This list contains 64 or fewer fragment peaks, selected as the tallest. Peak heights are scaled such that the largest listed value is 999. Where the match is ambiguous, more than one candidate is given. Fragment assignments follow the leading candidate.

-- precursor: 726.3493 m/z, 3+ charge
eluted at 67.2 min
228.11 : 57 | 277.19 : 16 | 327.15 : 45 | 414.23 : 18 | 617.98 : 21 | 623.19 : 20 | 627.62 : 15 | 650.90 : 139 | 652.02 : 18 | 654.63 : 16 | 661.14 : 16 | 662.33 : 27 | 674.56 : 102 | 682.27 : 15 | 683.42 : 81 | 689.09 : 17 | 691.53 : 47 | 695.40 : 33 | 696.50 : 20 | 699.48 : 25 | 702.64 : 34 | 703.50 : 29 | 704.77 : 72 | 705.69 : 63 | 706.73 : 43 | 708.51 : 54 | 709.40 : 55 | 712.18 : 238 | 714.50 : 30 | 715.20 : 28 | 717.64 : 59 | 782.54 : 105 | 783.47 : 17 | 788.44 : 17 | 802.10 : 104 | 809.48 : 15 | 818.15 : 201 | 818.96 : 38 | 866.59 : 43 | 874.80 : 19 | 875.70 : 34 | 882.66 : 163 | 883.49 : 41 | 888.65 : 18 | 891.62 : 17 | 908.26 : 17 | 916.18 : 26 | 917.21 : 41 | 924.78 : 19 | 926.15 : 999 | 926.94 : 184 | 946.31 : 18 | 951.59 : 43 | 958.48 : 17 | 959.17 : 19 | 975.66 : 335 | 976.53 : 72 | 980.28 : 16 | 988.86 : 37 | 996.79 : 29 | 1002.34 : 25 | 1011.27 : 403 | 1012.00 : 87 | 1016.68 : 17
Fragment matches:
702.64 → y12++
782.54 → y13++
818.15 → y14++
882.66 → y15++
926.15 → y16++
975.66 → y17++
650.90 → y17+++
1011.27 → y18++
674.56 → y18+++
228.11 → b2
327.15 → b3
Candidate sequences: {"[Carbamyl]-IAVSEAC[Carbamidomethyl]TNAVQHAYKEDK": 0.85}
Modified residues: carbamylation on the N-terminus and carbamidomethylation on C7 | Matched intensity: 55% | Cleavages seen: 7 of 18 | From protein: Serine-protein kinase RsbW (rsbW, P17904) | Species: Bacillus subtilis

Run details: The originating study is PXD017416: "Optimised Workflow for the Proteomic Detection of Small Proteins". organism=Bacillus subtilis subsp. subtilis str. 168. The sample: strain: 168 trp+; material: cells; extract: Lys-C digest; method: LTQ Orbitrap Elite, CID. The experiment used CID for fragmentation. Low-resolution MS/MS; allow 0.5 m/z on fragment masses.